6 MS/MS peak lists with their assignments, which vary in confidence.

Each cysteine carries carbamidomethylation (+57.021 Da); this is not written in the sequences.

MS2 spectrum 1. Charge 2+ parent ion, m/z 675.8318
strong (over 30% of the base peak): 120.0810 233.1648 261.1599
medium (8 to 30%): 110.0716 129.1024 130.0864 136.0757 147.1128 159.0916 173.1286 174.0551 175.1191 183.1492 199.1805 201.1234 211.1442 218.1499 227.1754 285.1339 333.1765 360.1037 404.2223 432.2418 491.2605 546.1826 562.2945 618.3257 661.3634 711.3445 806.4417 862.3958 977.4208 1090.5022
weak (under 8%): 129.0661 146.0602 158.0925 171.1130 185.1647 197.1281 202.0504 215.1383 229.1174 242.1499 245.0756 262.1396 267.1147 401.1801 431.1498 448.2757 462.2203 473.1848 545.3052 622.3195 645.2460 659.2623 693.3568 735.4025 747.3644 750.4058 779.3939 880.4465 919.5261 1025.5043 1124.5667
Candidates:
  LFIDN[Deamidated]EWVDAK [0.99]
Error: -1.0 ppm
Share of listed intensity explained: 56%
Ions assigned:
147.1128  y(1)
218.1499  y(2)
333.1765  y(3)
432.2418  y(4)
618.3257  y(5)
747.3644  y(6)
862.3958  y(7)
977.4208  y(8)
1090.5022  y(9)
261.1599  b(2)
129.1024  y(1)-H2O
130.0864  y(1)-NH3
201.1234  y(2)-NH3
233.1648  a(2)
229.1174  int(ID)
245.0756  int(N[Deamidated]E)
360.1037  int(DN[Deamidated]E)
401.1801  int(WVD)
473.1848  int(IDN[Deamidated]E)
546.1826  int(DN[Deamidated]EW)
120.0810  F immonium
159.0916  W immonium

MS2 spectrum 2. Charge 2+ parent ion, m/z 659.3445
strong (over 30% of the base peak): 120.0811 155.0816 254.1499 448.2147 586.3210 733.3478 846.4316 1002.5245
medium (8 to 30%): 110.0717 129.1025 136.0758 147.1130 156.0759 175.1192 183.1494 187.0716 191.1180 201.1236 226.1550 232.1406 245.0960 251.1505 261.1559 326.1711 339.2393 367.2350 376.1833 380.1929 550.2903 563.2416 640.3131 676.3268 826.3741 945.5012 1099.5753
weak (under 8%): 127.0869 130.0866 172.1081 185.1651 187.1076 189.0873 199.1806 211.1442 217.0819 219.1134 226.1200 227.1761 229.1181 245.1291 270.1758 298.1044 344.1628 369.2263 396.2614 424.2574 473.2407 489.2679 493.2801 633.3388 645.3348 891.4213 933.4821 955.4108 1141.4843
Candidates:
  FAPGVIGIDSEGR [0.99]
Error: +1.5 ppm
Share of listed intensity explained: 64%
Cleavage: one end was not made by the enzyme
Ions assigned:
175.1192  y(1)
232.1406  y(2)
448.2147  y(4)
563.2416  y(5)
676.3268  y(6)
733.3478  y(7)
846.4316  y(8)
945.5012  y(9)
1002.5245  y(10)
1099.5753  y(11)
550.2903  y(11)^2
219.1134  b(2)
191.1180  a(2)
127.0869  int(PG-CO)
155.0816  int(PG)
187.0716  int(EG)
189.0873  int(SE-CO)
201.1236  int(ID-CO)
217.0819  int(SE)
226.1200  int(APG)
229.1181  int(ID)
254.1499  int(PGV)
367.2350  int(PGVI)
424.2574  int(PGVIG)
120.0811  F immonium

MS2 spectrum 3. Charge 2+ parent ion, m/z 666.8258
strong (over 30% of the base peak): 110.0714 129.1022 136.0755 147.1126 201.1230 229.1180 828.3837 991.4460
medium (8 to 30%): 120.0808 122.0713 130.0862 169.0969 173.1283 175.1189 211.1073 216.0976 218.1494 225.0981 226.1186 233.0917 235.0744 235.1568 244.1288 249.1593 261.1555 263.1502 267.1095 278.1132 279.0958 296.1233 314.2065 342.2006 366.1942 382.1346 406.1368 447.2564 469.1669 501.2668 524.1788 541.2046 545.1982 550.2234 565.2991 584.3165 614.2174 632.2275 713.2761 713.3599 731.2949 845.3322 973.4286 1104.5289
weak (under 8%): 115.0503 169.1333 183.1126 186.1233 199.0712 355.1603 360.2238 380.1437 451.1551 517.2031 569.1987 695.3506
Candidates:
  [Formyl]-SILYDEHSVNK [0.90]
Error: +1.0 ppm
Share of listed intensity explained: 64%
Ions assigned:
147.1126  y(1)
261.1555  y(2)
360.2238  y(3)
447.2564  y(4)
584.3165  y(5)
713.3599  y(6)
828.3837  y(7)
991.4460  y(8)
1104.5289  y(9)
229.1180  b(2)
342.2006  b(3)
973.4286  b(8)
129.1022  y(1)-H2O
130.0862  y(1)-NH3
244.1288  y(2)-NH3
695.3506  y(6)-H2O
211.1073  b(2)-H2O
201.1230  a(2)
314.2065  a(3)
225.0981  int(HS)
267.1095  int(EH)
279.0958  int(YD)
382.1346  int(DEH)
469.1669  int(DEHS)
545.1982  int(YDEH)
110.0714  H immonium
136.0755  Y immonium

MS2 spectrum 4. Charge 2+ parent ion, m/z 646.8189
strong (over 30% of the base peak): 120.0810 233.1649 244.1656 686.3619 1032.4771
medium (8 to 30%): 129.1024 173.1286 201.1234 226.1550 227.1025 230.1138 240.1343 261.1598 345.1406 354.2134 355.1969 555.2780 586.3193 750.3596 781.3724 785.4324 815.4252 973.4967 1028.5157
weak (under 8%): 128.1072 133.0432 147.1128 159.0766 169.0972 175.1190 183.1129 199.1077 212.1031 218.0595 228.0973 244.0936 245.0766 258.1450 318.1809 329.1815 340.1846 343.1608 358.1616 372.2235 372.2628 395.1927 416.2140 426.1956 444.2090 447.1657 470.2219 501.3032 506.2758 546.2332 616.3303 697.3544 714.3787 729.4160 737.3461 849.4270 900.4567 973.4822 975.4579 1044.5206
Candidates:
  FLGCTQVDQPK [0.90]
Error: +0.1 ppm
Share of listed intensity explained: 62%
Ions assigned:
147.1128  y(1)
244.1656  y(2)
372.2235  y(3)
586.3193  y(5)
714.3787  y(6)
815.4252  y(7)
975.4579  y(8)
1032.4771  y(9)
261.1598  b(2)
318.1809  b(3)
129.1024  y(1)-H2O
226.1550  y(2)-H2O
354.2134  y(3)-H2O
355.1969  y(3)-NH3
470.2219  y(4)-NH3
697.3544  y(6)-NH3
233.1649  a(2)
212.1031  int(TQ-H2O)
218.0595  int(GC)
230.1138  int(TQ)
244.0936  int(DQ)
329.1815  int(TQV)
343.1608  int(QVD)
444.2090  int(TQVD)
447.1657  int(GCTQ)
120.0810  F immonium
133.0432  C(cam) immonium

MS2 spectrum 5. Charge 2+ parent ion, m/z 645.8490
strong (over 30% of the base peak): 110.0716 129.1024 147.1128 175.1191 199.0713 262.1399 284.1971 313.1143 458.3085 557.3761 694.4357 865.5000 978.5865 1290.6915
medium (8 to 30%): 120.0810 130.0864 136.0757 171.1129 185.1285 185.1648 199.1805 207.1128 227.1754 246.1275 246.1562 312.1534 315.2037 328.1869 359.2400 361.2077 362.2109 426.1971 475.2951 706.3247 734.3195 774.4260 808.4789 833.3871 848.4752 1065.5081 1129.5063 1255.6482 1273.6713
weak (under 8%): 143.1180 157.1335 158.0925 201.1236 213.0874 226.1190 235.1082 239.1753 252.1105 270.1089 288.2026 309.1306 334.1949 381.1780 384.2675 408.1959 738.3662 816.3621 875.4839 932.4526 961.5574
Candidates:
  TN[Ammonia-loss]NLGNHVVIAR [0.70]
Ions assigned:
175.1191  y(1)
246.1562  y(2)
359.2400  y(3)
458.3085  y(4)
557.3761  y(5)
694.4357  y(6)
808.4789  y(7)
865.5000  y(8)
978.5865  y(9)
199.0713  b(2)
313.1143  b(3)
426.1971  b(4)
734.3195  b(7)
833.3871  b(8)
932.4526  b(9)
158.0925  y(1)-NH3
848.4752  y(8)-NH3
961.5574  y(9)-NH3
816.3621  b(8)-NH3
706.3247  a(7)
1290.6915  prec
143.1180  int(LG-CO)
157.1335  int(IA-CO)
171.1129  int(LG)
185.1285  int(IA)
252.1105  int(NH)
284.1971  int(VIA)
309.1306  int(GNH)
408.1959  int(GNHV)
110.0716  H immonium

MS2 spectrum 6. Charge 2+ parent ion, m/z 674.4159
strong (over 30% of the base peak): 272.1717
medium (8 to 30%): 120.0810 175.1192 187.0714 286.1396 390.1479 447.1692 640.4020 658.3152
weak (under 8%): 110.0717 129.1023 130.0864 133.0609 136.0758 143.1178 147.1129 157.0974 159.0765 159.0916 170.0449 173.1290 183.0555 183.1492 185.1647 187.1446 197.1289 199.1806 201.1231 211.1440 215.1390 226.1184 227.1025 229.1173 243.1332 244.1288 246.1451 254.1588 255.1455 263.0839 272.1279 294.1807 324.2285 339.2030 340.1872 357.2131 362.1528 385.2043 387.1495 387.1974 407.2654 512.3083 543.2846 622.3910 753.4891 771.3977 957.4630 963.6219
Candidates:
  LN[Deamidated]GVPLLPPVLSK [0.85]
Error: -0.1 ppm
Share of listed intensity explained: 18%
Ions assigned:
147.1129  y(1)
640.4020  y(6)
753.4891  y(7)
963.6219  y(9)
229.1173  b(2)
286.1396  b(3)
385.2043  b(4)
129.1023  y(1)-H2O
130.0864  y(1)-NH3
622.3910  y(6)-H2O
201.1231  a(2)
357.2131  a(4)

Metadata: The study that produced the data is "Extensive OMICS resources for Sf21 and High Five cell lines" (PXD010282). Species listed for the study: Spodoptera frugiperda and Trichoplusia ni. The enzyme used for digestion was trypsin. Processing: isotope clusters collapsed and converted to charge 1; other peaks left as measured.